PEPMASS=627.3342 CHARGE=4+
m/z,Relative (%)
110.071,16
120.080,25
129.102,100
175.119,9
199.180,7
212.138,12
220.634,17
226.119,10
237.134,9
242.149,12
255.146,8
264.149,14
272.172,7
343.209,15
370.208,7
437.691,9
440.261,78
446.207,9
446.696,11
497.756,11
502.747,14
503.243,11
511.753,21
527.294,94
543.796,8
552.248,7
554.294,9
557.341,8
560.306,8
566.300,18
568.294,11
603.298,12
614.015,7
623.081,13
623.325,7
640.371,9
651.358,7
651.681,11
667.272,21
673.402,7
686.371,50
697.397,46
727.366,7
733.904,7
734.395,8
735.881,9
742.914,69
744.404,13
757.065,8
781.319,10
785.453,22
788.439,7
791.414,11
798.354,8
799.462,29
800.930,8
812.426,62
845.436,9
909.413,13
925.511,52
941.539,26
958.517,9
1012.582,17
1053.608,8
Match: KM[Oxidation]FEDNKLLGNFKLDGISPAPR (99%)
Formula: C112H180N30O33S
Precursor mass error: +1.1 ppm
Share of listed intensity explained: 67%
Bond coverage: 17 of 21
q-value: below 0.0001
Protein match: Chaperone protein DnaK (dnaK, B2UKV6)
Organism: Akkermansia muciniphila
Fragment annotation: 120.080 -> immonium F, 175.119 -> y1, 212.138 -> b2-64, 220.634 -> y4^2, 255.146 -> y2-17, 264.149 -> y5^2, 272.172 -> y2, 343.209 -> y3, 440.261 -> y4, 446.207 -> b7-18^2, 446.696 -> b7-17^2, 502.747 -> b8-18^2, 503.243 -> b8-17^2, 511.753 -> b8^2, 527.294 -> y5, 552.248 -> b4, 568.294 -> b9^2, 614.015 -> y17^3, 623.081 -> parent-17^4, 640.371 -> y6, 667.272 -> b5, 686.371 -> y13^2, 697.397 -> y7, 727.366 -> b12^2, 733.904 -> y14-18^2, 734.395 -> y14-17^2, 742.914 -> y14^2, 744.404 -> y20^3, 781.319 -> b6, 791.414 -> b13^2, 799.462 -> y15^2, 812.426 -> y8, 909.413 -> b7, 925.511 -> y9, 1053.608 -> y10
Likely co-fragmented peptide: AAVAGVDLTLPAR (2+), giving 242.149 -> b3, 370.208 -> b5, 557.341 -> y5, 785.453 -> y7, 941.539 -> y9, 1012.582 -> y10

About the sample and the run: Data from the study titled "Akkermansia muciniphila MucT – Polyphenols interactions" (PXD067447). organism=Akkermansia muciniphila ATCC BAA-835. Conditions of this sample: strain: MucT (ATCC BAA-835); material: cells; medium: basal medium; treatment: vehicle control; time: 21 h. The proteins had been digested by trypsin. Fragmentation was carried out by HCD, with Orbitrap Exploris 480 as the instrument.